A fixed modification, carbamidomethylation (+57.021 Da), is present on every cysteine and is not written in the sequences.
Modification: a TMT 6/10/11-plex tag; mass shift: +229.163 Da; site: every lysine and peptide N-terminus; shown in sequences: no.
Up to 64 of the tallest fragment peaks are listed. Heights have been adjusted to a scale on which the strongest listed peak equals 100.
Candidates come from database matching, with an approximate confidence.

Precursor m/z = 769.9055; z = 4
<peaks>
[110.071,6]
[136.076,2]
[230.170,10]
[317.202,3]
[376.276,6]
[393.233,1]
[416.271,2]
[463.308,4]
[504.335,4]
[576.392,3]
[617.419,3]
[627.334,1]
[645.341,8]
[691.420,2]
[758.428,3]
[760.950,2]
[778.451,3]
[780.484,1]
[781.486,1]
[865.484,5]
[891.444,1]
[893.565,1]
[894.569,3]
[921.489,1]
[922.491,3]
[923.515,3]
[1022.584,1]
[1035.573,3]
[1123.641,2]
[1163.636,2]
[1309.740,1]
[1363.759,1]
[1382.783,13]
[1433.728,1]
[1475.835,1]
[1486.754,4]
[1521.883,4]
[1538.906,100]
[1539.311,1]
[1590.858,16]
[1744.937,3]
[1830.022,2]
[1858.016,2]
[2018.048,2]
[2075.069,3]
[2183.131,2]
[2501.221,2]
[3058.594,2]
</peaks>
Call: YYATYINKDPGLCGHSSDISK (confidence 0.99)
PTMs: only the fixed ones; Error: -0.5 ppm; Explained intensity: 31%; Backbone bonds with an ion: 15 of 20; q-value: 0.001; Protein: Filaggrin (FLG, P20930); Position in protein: 4027-4047
Identified fragments: {"y1": 376.276, "y2": 463.308, "y3": 576.392, "y4": 691.420, "y5": 778.451, "y6": 865.484, "y12": 1486.754, "b1": 393.233, "b3": 627.334, "b5": 891.444, "b8": 1475.835, "b9": 1590.858, "b11": 1744.937, "b12": 1858.016, "b13": 2018.048, "b14": 2075.069, "b18": 2501.221, "a12": 1830.022, "immonium H": 110.071, "immonium Y": 136.076, "whole tag": 230.170}

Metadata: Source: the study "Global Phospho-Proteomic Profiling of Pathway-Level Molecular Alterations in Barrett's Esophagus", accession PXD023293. The sample was sourced from Homo sapiens. Sample details: material: esophageal biopsy; multiplexed: Barrett's esophagus, paired adjacent normal and non-Barrett's control biopsies. For digestion, trypsin was used. Instrument | Q Exactive HF-X. The peak lists were processed by MaxQuant, which moves fragments of known charge to their 1+ m/z.